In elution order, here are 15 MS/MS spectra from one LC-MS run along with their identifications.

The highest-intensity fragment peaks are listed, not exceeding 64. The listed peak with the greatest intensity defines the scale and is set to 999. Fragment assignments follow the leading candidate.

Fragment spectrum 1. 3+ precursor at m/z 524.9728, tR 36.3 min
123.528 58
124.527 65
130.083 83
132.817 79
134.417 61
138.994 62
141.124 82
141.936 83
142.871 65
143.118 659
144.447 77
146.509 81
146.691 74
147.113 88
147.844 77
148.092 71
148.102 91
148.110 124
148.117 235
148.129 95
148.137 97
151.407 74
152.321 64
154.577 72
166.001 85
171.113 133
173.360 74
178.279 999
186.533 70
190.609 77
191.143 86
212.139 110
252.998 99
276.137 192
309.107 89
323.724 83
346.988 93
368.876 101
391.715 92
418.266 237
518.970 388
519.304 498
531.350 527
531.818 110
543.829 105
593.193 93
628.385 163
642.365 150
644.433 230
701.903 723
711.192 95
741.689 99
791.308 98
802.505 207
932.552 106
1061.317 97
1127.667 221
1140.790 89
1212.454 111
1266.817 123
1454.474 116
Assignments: y(1) 147.113, y(4) 418.266, y(5) 531.350, y(6) 644.433, y(8) 802.505, y(11) 1127.667, y(12)++ 628.385, y(13)++ 701.903, b(2) 171.113, b(6) 642.365, a(2) 143.118, prec-H2O+++ 518.970, internal-M[+15.9949]K 276.137, prec-H2O+++ isotope 519.304
Best hit: AVM[+15.9949]KPVEGTILTVAK [secure]
Modified residues: oxidation on M3
Backbone bonds with an ion: 9 of 14
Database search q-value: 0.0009
Protein's organism: Bacillus subtilis

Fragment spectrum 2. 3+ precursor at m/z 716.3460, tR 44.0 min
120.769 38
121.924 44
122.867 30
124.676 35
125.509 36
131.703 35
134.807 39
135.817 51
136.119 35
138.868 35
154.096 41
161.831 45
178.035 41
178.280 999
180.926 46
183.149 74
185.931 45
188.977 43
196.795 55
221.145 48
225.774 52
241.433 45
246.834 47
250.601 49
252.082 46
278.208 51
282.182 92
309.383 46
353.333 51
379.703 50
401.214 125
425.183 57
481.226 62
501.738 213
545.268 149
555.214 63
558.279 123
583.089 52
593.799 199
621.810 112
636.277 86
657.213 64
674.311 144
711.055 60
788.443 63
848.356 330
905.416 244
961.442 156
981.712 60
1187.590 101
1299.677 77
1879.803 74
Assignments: y(3) 401.214, y(5) 545.268, y(6) 674.311, y(7) 848.356, y(8) 961.442, y(8)++ 481.226, y(11)++ 621.810, b(5) 636.277, b(8) 905.416, b(9)++ 501.738, b(10)++ 558.279, b(11)++ 593.799, b(12) 1299.677, internal-APL 282.182
Best hit: YTHYAPTAPLAIC[+71.0371]EGSPER [probable]
Protein's organism: Bacillus subtilis

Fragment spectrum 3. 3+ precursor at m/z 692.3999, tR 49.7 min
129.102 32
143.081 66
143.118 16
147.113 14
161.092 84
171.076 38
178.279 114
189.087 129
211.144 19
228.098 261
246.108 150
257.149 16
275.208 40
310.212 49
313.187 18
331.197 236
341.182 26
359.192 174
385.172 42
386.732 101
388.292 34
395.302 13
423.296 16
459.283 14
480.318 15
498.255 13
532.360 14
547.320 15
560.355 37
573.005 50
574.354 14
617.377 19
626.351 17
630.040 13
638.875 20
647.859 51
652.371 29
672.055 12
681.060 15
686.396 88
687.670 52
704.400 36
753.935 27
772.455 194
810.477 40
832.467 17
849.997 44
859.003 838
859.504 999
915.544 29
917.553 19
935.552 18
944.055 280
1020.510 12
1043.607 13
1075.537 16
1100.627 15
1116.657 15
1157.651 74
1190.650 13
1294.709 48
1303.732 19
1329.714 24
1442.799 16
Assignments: y(1) 147.113, y(2) 275.208, y(3) 388.292, y(5) 574.354, y(7) 772.455, y(7)++ 386.732, y(10) 1043.607, y(11) 1100.627, y(12) 1157.651, y(13) 1294.709, y(13)++ 647.859, y(14)++ 704.400, y(15)++ 753.935, y(16)++ 810.477, y(17)++ 859.003, y(18)++ 915.544, y(19)++ 944.055, b(2) 189.087, b(3) 246.108, b(4) 359.192, b(13) 1190.650, b(14) 1303.732, b(14)++ 652.371, y(1)-H2O 129.102, y(17)-H2O++ 849.997, b(2)-H2O 171.076, b(3)-H2O 228.098, b(4)-H2O 341.182, a(2) 161.092, a(4) 331.197, prec-H2O+++ 686.396, internal-LP 211.144, internal-PLV 310.212, internal-PTAD 385.172, internal-LPLV 423.296, internal-PTADI 498.255, internal-PLVLH 560.355, internal-PLVLHG 617.377, internal-PTADIK 626.351, y(17)++ isotope 859.504
Best hit: STGLPLVLHGGTGIPTADIKK [secure]
Modified residues: none
Backbone bonds with an ion: 16 of 20
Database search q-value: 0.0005
Protein's organism: Bacillus subtilis

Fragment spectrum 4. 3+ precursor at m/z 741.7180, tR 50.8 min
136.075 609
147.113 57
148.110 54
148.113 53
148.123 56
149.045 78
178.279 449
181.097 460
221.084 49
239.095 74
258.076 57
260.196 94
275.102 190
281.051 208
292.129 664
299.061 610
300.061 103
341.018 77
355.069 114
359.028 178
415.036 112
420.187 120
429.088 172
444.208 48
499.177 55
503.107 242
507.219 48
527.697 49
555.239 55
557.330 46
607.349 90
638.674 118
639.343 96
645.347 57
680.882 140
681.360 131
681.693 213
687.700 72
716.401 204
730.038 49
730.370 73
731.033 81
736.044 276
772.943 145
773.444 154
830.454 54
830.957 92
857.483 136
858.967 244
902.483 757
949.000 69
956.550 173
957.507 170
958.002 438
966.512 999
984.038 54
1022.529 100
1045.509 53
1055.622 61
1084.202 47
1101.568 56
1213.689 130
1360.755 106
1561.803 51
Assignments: y(1) 147.113, y(2) 260.196, y(5) 557.330, y(8) 857.483, y(9) 956.550, y(10) 1055.622, y(12) 1213.689, y(12)++ 607.349, y(13) 1360.755, y(13)++ 680.882, y(14)++ 716.401, y(15)++ 772.943, y(16)++ 830.454, y(17)++ 858.967, y(18)++ 902.483, y(19)++ 966.512, b(2) 292.129, b(3) 420.187, b(4) 507.219, y(19)-H2O++ 957.507, y(19)-NH3++ 958.002, b(2)-NH3 275.102, prec-NH3+++ 736.044, immonium Y 136.075, y(15)++ isotope 773.444, y(16)++ isotope 830.957
Best hit: YQQSGDLAFGTVVSGRPAEIK [secure]
Modified residues: none
Backbone bonds with an ion: 14 of 20
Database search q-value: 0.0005
Protein's organism: Bacillus subtilis

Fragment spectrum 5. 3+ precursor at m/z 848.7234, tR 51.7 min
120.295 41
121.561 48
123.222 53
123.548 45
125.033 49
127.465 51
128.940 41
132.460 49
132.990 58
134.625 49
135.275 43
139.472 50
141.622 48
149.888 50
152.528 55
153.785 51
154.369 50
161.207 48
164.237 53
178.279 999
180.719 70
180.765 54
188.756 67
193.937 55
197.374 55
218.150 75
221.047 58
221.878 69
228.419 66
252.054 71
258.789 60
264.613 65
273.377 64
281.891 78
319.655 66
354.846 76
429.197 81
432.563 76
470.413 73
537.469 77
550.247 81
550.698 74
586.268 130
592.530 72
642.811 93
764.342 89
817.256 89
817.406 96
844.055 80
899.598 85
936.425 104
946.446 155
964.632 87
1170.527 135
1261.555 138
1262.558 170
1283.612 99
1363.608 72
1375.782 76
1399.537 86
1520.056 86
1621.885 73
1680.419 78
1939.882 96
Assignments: y(2) 218.150, y(8) 817.406, y(9) 946.446, y(12) 1261.555, b(7) 936.425, b(8)++ 550.247, b(9) 1170.527, b(10) 1283.612, b(12)++ 764.342, y(12) isotope 1262.558
Best hit: MYLERENYAIDEAENGDEAIAK [probable]
Modified residues: none
Backbone bonds with an ion: 8 of 21
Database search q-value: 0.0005
Protein's organism: Bacillus subtilis

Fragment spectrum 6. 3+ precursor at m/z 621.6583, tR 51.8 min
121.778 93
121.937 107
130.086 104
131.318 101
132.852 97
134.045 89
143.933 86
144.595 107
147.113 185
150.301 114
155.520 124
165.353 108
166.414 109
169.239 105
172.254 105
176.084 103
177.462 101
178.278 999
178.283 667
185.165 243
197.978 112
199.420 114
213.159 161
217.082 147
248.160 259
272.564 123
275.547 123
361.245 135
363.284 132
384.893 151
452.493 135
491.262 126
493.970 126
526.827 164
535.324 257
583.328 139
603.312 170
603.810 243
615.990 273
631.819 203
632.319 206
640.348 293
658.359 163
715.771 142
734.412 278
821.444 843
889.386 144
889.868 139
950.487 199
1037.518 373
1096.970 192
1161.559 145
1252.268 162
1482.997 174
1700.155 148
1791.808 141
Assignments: y(1) 147.113, y(2) 248.160, y(3) 361.245, y(6) 734.412, y(7) 821.444, y(8) 950.487, y(9) 1037.518, y(11)++ 603.312, y(12)++ 631.819, b(2) 213.159, b(6) 658.359, y(1)-NH3 130.086, b(5)-H2O 583.328, b(6)-H2O 640.348, a(2) 185.165, y(11)++ isotope 603.810, y(12)++ isotope 632.319
Best hit: IVC[+71.0371]TIGPASESIEMLTK [probable]
Protein's organism: Bacillus subtilis

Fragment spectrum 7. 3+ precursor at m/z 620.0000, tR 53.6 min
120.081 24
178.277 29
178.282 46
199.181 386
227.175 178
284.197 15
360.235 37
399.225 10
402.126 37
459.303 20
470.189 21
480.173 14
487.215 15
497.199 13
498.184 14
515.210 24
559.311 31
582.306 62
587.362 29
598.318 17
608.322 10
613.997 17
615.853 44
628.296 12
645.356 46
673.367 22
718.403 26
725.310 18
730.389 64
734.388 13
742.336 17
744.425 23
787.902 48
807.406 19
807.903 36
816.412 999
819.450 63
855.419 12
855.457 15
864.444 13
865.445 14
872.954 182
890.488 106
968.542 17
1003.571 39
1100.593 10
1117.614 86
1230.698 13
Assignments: y(3) 360.235, y(4) 459.303, y(5) 587.362, y(6) 718.403, y(7) 819.450, y(8) 890.488, y(9) 1003.571, y(10) 1117.614, y(10)++ 559.311, y(11) 1230.698, y(11)++ 615.853, y(12)++ 673.367, y(13)++ 730.389, y(14)++ 787.902, y(15)++ 816.412, y(16)++ 872.954, y(16)+++ 582.306, b(2) 227.175, b(3) 284.197, b(4) 399.225, b(6) 628.296, b(8) 855.419, y(10)-NH3 1100.593, y(15)-H2O++ 807.406, y(15)-NH3++ 807.903, y(16)-NH3++ 864.444, a(2) 199.181, prec-H2O+++ 613.997, internal-GDND 402.126
Best hit: ILGDNDINIATMQVGRK [secure]
Modified residues: none
Backbone bonds with an ion: 14 of 16
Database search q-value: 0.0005
Protein's organism: Bacillus subtilis

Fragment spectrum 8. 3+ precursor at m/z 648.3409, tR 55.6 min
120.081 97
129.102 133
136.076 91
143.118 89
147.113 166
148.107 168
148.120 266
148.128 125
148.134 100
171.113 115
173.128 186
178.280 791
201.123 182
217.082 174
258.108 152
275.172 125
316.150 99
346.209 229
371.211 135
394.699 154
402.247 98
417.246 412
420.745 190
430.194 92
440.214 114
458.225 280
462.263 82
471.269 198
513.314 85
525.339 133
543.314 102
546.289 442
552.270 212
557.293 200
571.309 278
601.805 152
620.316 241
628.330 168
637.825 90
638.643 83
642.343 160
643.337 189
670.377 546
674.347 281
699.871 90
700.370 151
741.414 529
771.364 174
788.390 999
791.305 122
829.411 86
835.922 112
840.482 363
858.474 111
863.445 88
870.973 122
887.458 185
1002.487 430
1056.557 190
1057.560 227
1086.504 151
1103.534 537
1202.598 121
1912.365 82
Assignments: y(1) 147.113, y(2) 275.172, y(3) 346.209, y(4) 417.246, y(5) 546.289, y(6) 674.347, y(7) 788.390, y(7)++ 394.699, y(8) 887.458, y(9) 1002.487, y(10) 1103.534, y(10)++ 552.270, y(11) 1202.598, y(11)++ 601.805, b(2) 201.123, b(5) 458.225, b(6) 571.309, b(7) 670.377, b(8) 741.414, b(9) 840.482, b(11) 1056.557, y(1)-H2O 129.102, y(7)-NH3 771.364, y(10)-NH3 1086.504, y(17)-NH3++ 863.445, b(5)-H2O 440.214, a(2) 173.128, a(6) 543.314, prec-H2O+++ 642.343, internal-VA-CO 143.118, internal-VA 171.113, internal-TD 217.082, internal-QE 258.108, internal-VTD 316.150, internal-TDVN 430.194, b(11) isotope 1057.560
Best hit: LSGAEIVAVTDVNQEAAQK [secure]
Modified residues: none
Backbone bonds with an ion: 15 of 18
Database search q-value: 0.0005
Protein's organism: Bacillus subtilis

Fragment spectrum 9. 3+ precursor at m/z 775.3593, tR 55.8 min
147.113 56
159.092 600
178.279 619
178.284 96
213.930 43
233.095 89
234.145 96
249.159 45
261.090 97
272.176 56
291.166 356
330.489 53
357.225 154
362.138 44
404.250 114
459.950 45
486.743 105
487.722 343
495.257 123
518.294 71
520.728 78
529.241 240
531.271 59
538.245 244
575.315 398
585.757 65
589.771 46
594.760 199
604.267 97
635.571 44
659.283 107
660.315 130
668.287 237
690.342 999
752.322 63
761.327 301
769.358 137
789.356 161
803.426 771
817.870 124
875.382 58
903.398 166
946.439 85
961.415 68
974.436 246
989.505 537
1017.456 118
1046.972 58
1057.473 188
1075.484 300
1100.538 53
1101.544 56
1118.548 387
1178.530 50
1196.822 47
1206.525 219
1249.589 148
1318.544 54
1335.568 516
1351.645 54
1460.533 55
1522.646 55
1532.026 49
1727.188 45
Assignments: y(1) 147.113, y(2) 234.145, y(3) 291.166, y(4) 404.250, y(5) 518.294, y(6) 575.315, y(7) 690.342, y(8) 803.426, y(9) 989.505, y(9)++ 495.257, y(10) 1118.548, y(11) 1249.589, b(3) 357.225, b(4) 531.271, b(5) 660.315, b(6) 789.356, b(7) 903.398, b(8) 974.436, b(8)++ 487.722, b(9) 1075.484, b(9)++ 538.245, b(10) 1206.525, b(11) 1335.568, b(11)++ 668.287, b(12)++ 761.327, b(13)++ 817.870, b(14)++ 875.382, b(17)++ 1017.456, y(9)-NH3++ 486.743, y(10)-H2O 1100.538, b(9)-H2O 1057.473, b(9)-H2O++ 529.241, b(10)-H2O++ 594.760, b(11)-NH3 1318.544, b(11)-H2O++ 659.283, b(12)-H2O++ 752.322, a(8) 946.439, a(10) 1178.530, prec-H2O+++ 769.358, internal-TM 233.095, internal-ME 261.090, internal-TME 362.138, immonium W 159.092, y(10)-H2O isotope 1101.544
Best hit: RTVC[+71.0371]EENATMEWIDGNIGSK [probable]
Protein's organism: Bacillus subtilis

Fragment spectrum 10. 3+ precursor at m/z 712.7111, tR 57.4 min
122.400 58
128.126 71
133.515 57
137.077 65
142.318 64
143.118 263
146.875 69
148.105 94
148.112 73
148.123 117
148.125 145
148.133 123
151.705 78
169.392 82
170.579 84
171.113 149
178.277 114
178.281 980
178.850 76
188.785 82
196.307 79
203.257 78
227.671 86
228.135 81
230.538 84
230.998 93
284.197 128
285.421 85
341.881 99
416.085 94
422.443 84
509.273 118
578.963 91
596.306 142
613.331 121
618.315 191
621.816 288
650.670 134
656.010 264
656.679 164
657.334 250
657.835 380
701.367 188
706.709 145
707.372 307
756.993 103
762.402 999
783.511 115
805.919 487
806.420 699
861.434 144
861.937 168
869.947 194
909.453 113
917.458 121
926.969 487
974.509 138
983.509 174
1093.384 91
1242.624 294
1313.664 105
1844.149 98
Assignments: y(11) 1242.624, y(11)++ 621.816, y(12) 1313.664, y(12)++ 657.334, y(14)++ 762.402, y(15)++ 805.919, y(16)++ 869.947, y(17)++ 926.969, y(17)+++ 618.315, y(18)++ 983.509, y(18)+++ 656.010, b(2) 171.113, b(3) 284.197, b(6) 613.331, y(16)-NH3++ 861.434, y(18)-H2O++ 974.509, b(5)-NH3 509.273, b(6)-NH3 596.306, a(2) 143.118, prec-H2O+++ 706.709, internal-LN 228.135, y(12)++ isotope 657.835, y(15)++ isotope 806.420, y(16)-NH3++ isotope 861.937
Best hit: GLLNQSPIAPDHQFLTTGAR [probable]
Modified residues: none
Backbone bonds with an ion: 7 of 19
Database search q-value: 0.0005
Protein's organism: Bacillus subtilis

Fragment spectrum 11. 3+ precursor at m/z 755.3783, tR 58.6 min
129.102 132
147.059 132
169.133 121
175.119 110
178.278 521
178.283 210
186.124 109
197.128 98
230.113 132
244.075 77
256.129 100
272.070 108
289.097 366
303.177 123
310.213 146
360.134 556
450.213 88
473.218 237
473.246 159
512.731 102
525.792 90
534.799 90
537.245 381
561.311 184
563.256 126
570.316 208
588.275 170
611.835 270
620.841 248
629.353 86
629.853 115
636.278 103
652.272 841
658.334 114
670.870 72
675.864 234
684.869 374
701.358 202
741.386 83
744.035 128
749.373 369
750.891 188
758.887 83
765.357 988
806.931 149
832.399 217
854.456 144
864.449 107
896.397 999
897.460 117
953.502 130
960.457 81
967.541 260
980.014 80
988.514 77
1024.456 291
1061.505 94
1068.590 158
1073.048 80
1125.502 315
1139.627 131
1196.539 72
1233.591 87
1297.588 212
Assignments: y(1) 175.119, y(2) 303.177, y(3) 450.213, y(4) 537.245, y(5) 652.272, y(6) 765.357, y(7) 896.397, y(8) 1024.456, y(8)++ 512.731, y(9) 1125.502, y(9)++ 563.256, y(10) 1196.539, y(11) 1297.588, y(18)++ 988.514, b(2) 289.097, b(3) 360.134, b(4) 473.218, b(6) 658.334, b(8) 854.456, b(9) 967.541, b(10) 1068.590, b(10)++ 534.799, b(11) 1139.627, b(11)++ 570.316, b(12)++ 620.841, b(13)++ 684.869, b(15)++ 806.931, b(16)++ 864.449, y(4)-CH4SO 473.246, y(5)-CH4SO 588.275, y(6)-CH4SO 701.358, y(7)-CH4SO 832.399, y(8)-CH4SO 960.457, y(9)-CH4SO 1061.505, y(11)-CH4SO 1233.591, y(18)-NH3++ 980.014, b(2)-NH3 272.070, b(10)-H2O++ 525.792, b(11)-H2O++ 561.311, b(12)-H2O++ 611.835, b(13)-H2O++ 675.864, b(14)-H2O++ 741.386, a(1) 147.059, prec-H2O+++ 749.373, internal-PV-CO 169.133, internal-GK 186.124, internal-PV 197.128, internal-TQ 230.113, internal-PVI 310.213
Best hit: C[+71.0371]NALGKPVITATQMLDSM[+15.9949]QR [probable]
Protein's organism: Bacillus subtilis

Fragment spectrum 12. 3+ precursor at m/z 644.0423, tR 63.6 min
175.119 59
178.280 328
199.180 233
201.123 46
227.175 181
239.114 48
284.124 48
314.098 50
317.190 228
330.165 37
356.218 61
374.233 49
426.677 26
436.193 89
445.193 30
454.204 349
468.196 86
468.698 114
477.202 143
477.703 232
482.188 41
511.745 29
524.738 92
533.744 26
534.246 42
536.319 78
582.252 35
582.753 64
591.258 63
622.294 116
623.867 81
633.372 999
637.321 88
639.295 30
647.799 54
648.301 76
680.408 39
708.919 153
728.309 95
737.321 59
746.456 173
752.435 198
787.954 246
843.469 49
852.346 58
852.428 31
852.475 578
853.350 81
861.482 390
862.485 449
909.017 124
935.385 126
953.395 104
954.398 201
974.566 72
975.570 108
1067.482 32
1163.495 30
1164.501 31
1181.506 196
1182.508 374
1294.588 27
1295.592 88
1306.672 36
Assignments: y(1) 175.119, y(11)++ 623.867, y(12)++ 680.408, y(13)++ 708.919, y(14)++ 752.435, y(15)++ 787.954, y(16)++ 852.475, y(17)++ 909.017, b(2) 227.175, b(3) 356.218, y(16)-H2O++ 843.469, a(2) 199.180
Best hit: ILEASGLTYTIIRPGGLR [probable]
Modified residues: none
Backbone bonds with an ion: 8 of 17
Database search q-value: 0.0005
Protein's organism: Bacillus subtilis

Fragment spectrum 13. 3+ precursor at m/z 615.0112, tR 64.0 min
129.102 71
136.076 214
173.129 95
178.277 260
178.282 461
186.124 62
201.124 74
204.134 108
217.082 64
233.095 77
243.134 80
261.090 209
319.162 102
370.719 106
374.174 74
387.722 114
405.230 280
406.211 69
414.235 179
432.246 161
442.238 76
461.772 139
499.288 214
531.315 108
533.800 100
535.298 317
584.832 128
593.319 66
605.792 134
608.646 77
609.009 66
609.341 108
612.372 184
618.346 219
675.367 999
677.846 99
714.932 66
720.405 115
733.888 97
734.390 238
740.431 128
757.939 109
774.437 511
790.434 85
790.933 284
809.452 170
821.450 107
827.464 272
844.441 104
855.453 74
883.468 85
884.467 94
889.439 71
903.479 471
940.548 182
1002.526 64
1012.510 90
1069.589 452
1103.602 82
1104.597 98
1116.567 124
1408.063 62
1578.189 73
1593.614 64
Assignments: y(2) 204.134, y(3) 319.162, y(4) 432.246, y(5) 531.315, y(6) 618.346, y(7) 675.367, y(8) 774.437, y(8)++ 387.722, y(9) 903.479, y(11) 1103.602, b(4) 499.288, b(5) 612.372, b(6) 740.431, b(6)++ 370.719, b(7) 827.464, b(7)++ 414.235, b(8) 940.548, b(9) 1069.589, b(9)++ 535.298, b(10)++ 584.832, y(1)-H2O 129.102, y(2)-H2O 186.124, y(14)-H2O++ 720.405, b(7)-H2O 809.452, b(7)-H2O++ 405.230, b(8)-H2O++ 461.772, prec-H2O+++ 609.009, prec-NH3+++ 609.341, internal-SL-CO 173.129, internal-SL 201.124, internal-EL 243.134, y(11) isotope 1104.597
Best hit: KQELLQSLEVGSVLDGK [secure]
Modified residues: none
Backbone bonds with an ion: 12 of 16
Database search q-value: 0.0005
Protein's organism: Bacillus subtilis

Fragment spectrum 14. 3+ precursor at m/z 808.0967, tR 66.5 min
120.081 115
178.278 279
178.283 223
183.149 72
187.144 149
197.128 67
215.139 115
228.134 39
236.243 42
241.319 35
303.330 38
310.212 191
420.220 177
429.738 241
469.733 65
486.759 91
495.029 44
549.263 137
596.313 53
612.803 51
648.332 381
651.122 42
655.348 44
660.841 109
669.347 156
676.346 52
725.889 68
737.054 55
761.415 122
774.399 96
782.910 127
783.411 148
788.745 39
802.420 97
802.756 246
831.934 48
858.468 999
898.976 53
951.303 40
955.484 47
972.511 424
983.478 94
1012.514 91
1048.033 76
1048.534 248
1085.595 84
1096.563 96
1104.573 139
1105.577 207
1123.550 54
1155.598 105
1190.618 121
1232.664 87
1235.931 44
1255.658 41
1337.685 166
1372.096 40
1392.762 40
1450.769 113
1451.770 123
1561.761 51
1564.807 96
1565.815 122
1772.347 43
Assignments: y(4) 420.220, y(5) 549.263, y(6) 648.332, y(7) 761.415, y(8) 858.468, y(8)++ 429.738, y(9) 972.511, y(9)++ 486.759, y(10) 1085.595, y(11) 1232.664, y(17)++ 955.484, y(18)++ 1012.514, y(19)++ 1048.033, y(20)++ 1104.573, b(2) 215.139, b(11) 1190.618, b(12) 1337.685, b(12)++ 669.347, b(13) 1450.769, b(13)++ 725.889, b(14) 1564.807, b(14)++ 782.910, b(2)-H2O 197.128, b(3)-H2O 310.212, b(14)-NH3++ 774.399, a(2) 187.144, prec-NH3+++ 802.420, internal-IN 228.134, immonium F 120.081, b(14)++ isotope 783.411, prec-NH3+++ isotope 802.756, b(13) isotope 1451.770, b(14) isotope 1565.815
Best hit: ITLANNPSHLEFINPIVEGSTR [secure]
Modified residues: none
Backbone bonds with an ion: 12 of 21
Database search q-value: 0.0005
Protein's organism: Bacillus subtilis

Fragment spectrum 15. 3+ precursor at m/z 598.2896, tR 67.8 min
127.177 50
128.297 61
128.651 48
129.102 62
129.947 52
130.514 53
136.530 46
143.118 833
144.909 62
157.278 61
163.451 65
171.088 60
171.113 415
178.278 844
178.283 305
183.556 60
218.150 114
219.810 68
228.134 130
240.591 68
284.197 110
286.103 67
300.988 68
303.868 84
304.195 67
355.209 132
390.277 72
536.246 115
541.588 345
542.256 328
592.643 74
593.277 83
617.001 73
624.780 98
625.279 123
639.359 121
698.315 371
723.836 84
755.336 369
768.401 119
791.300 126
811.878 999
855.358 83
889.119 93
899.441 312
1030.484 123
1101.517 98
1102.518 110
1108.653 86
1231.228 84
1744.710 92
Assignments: y(2) 218.150, y(3) 355.209, y(6) 639.359, y(7) 768.401, y(8) 899.441, y(9) 1030.484, y(10) 1101.517, y(11)++ 624.780, y(12)++ 698.315, y(13)++ 755.336, y(14)++ 811.878, y(14)+++ 541.588, b(2) 171.113, b(3) 284.197, y(1)-H2O 129.102, y(10)-H2O++ 542.256, a(2) 143.118, internal-LN 228.134, y(11)++ isotope 625.279, y(10) isotope 1102.518
Best hit: AVLNFM[+15.9949]AMMENAVHAK [secure]
Modified residues: oxidation on M6
Backbone bonds with an ion: 11 of 15
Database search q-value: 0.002

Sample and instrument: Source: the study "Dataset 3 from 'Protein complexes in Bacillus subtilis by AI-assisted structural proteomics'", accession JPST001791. Material from Bacillus subtilis subsp. subtilis str. 168 was analysed. Sample conditions: strain: 168; material: cells, soluble proteome; treatment: in-cell crosslinking with DSSO; extract: crosslinked peptides enriched by cation exchange and size exclusion chromatography. The proteins underwent trypsin digestion. For these measurements the instrument was Orbitrap Fusion Lumos.